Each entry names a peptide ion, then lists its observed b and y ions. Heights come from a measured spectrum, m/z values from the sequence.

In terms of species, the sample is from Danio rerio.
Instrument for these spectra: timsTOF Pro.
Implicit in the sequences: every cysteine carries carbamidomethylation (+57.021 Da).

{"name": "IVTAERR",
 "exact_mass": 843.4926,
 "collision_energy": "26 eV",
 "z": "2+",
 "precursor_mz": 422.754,
 "mz_values": [213.160, 331.220, 460.263, 514.287, 531.300, 632.347, 670.388, 731.416],
 "intensity_values": [96.3, 94.4, 87.1, 48.1, 100.0, 83.3, 72.2, 85.2],
 "ion": ["b2+", "y2+", "y3+", "b5+", "y4+", "y5+", "b6+", "y6+"]}

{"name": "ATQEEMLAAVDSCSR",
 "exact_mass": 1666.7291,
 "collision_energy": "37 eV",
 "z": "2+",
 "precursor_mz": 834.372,
 "mz_values": [262.151, 301.151, 422.182, 430.193, 509.214, 559.236, 624.241, 690.276, 723.309, 794.346, 803.360, 865.383, 874.398, 945.435, 978.467, 1044.503, 1109.508, 1159.530, 1238.550, 1246.562],
 "intensity_values": [39.2, 58.5, 21.6, 18.7, 31.0, 81.3, 87.7, 58.5, 56.2, 100.0, 40.9, 53.2, 16.4, 47.9, 28.1, 14.0, 17.5, 14.0, 29.8, 8.8],
 "ion": ["y2+", "b3+", "y3+", "b4+", "y4+", "b5+", "y5+", "b6+", "y6+", "y7+", "b7+", "y8+", "b8+", "b9+", "y9+", "b10+", "y10+", "b11+", "y11+", "b12+"]}

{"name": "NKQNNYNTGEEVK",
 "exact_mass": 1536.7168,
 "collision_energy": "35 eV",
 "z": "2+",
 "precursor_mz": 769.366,
 "mz_values": [243.145, 371.204, 485.247, 561.288, 599.290, 662.336, 762.353, 776.378, 876.396, 939.442, 977.444, 1167.528, 1295.586],
 "intensity_values": [42.0, 100.0, 43.2, 39.5, 85.2, 53.1, 97.5, 25.9, 30.9, 32.1, 11.1, 12.3, 39.5],
 "ion": ["b2+", "b3+", "b4+", "y5+", "b5+", "y6+", "b6+", "y7+", "b7+", "y8+", "b8+", "y10+", "y11+"]}

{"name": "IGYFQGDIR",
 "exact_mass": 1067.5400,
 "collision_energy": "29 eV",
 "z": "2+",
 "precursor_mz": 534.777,
 "mz_values": [288.203, 334.176, 403.230, 460.251, 481.245, 588.310, 735.378, 781.352, 894.436, 898.442, 955.463],
 "intensity_values": [65.6, 59.4, 37.5, 92.2, 57.8, 56.2, 79.7, 14.1, 60.9, 100.0, 51.6],
 "ion": ["y2+", "b3+", "y3+", "y4+", "b4+", "y5+", "y6+", "b7+", "b8+", "y7+", "y8+"]}

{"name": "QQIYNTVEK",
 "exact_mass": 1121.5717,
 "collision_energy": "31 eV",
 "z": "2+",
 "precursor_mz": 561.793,
 "mz_values": [257.124, 276.155, 370.208, 375.224, 476.271, 533.272, 590.314, 647.315, 753.378, 866.462, 994.520],
 "intensity_values": [84.5, 40.9, 40.9, 52.7, 39.1, 8.2, 58.2, 46.4, 100.0, 95.5, 24.5],
 "ion": ["b2+", "y2+", "b3+", "y3+", "y4+", "b4+", "y5+", "b5+", "y6+", "y7+", "y8+"]}

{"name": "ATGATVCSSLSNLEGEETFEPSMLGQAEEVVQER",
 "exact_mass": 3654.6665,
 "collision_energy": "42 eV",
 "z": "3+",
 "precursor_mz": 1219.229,
 "mz_values": [432.220, 531.289, 544.273, 661.297, 748.329, 759.400, 786.888, 888.442, 924.943, 948.445, 1144.559],
 "intensity_values": [21.1, 57.9, 100.0, 28.1, 64.9, 61.4, 73.7, 61.4, 38.6, 17.5, 47.4],
 "ion": ["y3+", "y4+", "y9++", "b7+", "b8+", "y6+", "y14++", "y7+", "y16++", "b10+", "y10+"]}

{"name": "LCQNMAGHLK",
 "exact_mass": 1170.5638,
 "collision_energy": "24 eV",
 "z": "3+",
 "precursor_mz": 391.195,
 "mz_values": [260.197, 274.122, 385.703, 397.256, 402.181, 454.277, 516.224, 525.314, 647.264, 656.355, 718.301, 770.398, 898.456],
 "intensity_values": [81.7, 15.3, 29.8, 35.9, 63.4, 61.1, 27.5, 100.0, 13.7, 23.7, 16.0, 42.0, 32.1],
 "ion": ["y2+", "b2+", "y7++", "y3+", "b3+", "y4+", "b4+", "y5+", "b5+", "y6+", "b6+", "y7+", "y8+"]}

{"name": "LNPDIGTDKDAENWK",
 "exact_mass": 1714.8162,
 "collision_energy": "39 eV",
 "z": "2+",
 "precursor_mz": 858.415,
 "mz_values": [228.134, 333.192, 440.214, 447.235, 553.298, 576.278, 610.320, 647.315, 711.367, 762.342, 826.394, 890.437, 1069.516, 1106.511, 1140.553, 1163.533, 1269.596, 1276.617, 1383.639, 1488.697],
 "intensity_values": [74.2, 100.0, 53.2, 51.6, 59.7, 45.2, 64.5, 88.7, 29.0, 79.1, 45.2, 21.0, 14.5, 35.5, 37.1, 96.8, 66.1, 35.5, 53.2, 19.4],
 "ion": ["b2+", "y2+", "b4+", "y3+", "b5+", "y4+", "b6+", "y5+", "b7+", "y6+", "b8+", "y7+", "b10+", "y9+", "b11+", "y10+", "b12+", "y11+", "b13+", "y13+"]}

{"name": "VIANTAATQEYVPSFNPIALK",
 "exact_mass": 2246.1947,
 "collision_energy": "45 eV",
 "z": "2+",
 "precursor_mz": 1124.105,
 "mz_values": [260.197, 331.234, 398.240, 499.287, 541.371, 570.325, 641.362, 655.414, 742.409, 802.482, 870.468, 889.514, 986.567, 999.511, 1085.635, 1162.574, 1248.699, 1261.642, 1377.741, 1505.800, 1677.885],
 "intensity_values": [39.4, 47.1, 51.0, 50.0, 48.1, 26.9, 31.7, 47.1, 56.7, 34.6, 38.5, 45.2, 100.0, 19.2, 29.8, 34.6, 43.3, 62.5, 53.9, 34.6, 8.7],
 "ion": ["y2+", "y3+", "b4+", "b5+", "y5+", "b6+", "b7+", "y6+", "b8+", "y7+", "b9+", "y8+", "y9+", "b10+", "y10+", "b11+", "y11+", "b12+", "y12+", "y13+", "y15+"]}

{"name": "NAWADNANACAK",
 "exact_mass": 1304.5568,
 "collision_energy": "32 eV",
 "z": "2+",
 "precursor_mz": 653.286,
 "mz_values": [372.167, 378.181, 443.204, 449.218, 558.231, 563.261, 634.298, 672.274, 743.311, 748.341, 857.354, 863.368, 928.391, 934.405, 1120.484],
 "intensity_values": [94.3, 50.3, 28.3, 58.5, 37.1, 49.0, 38.4, 18.2, 19.5, 46.5, 32.1, 47.2, 9.4, 100.0, 29.6],
 "ion": ["b3+", "y3+", "b4+", "y4+", "b5+", "y5+", "y6+", "b6+", "b7+", "y7+", "b8+", "y8+", "b9+", "y9+", "y10+"]}

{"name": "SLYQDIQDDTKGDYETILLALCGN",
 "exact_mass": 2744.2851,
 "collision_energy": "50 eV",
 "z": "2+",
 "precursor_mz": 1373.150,
 "mz_values": [350.113, 463.197, 534.234, 607.272, 647.318, 720.356, 760.402, 848.415, 1364.633],
 "intensity_values": [37.3, 33.9, 100.0, 16.9, 39.0, 100.0, 30.5, 16.9, 42.4],
 "ion": ["y3+", "y4+", "y5+", "b5+", "y6+", "b6+", "y7+", "b7+", "b12+"]}

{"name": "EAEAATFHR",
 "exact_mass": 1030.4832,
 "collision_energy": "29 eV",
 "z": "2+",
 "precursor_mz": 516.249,
 "mz_values": [201.087, 312.178, 330.130, 401.167, 459.246, 560.294, 631.331, 702.368, 831.411, 857.379, 902.448],
 "intensity_values": [42.8, 42.8, 8.0, 49.1, 56.2, 42.0, 30.3, 100.0, 93.8, 23.2, 33.0],
 "ion": ["b2+", "y2+", "b3+", "b4+", "y3+", "y4+", "y5+", "y6+", "y7+", "b8+", "y8+"]}

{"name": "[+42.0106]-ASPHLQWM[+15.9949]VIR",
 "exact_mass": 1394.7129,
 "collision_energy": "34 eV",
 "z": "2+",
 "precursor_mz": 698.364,
 "mz_values": [288.203, 298.140, 387.271, 435.199, 534.307, 548.283, 676.341, 720.386, 848.445, 862.421, 961.529, 1009.456, 1098.588, 1108.524, 1195.641],
 "intensity_values": [60.7, 19.0, 27.9, 62.0, 51.9, 100.0, 59.5, 70.9, 27.9, 41.8, 59.5, 11.4, 49.4, 36.7, 79.7],
 "ion": ["y2+", "b3+", "y3+", "b4+", "y4+", "b5+", "b6+", "y5+", "y6+", "b7+", "y7+", "b8+", "y8+", "b9+", "y9+"]}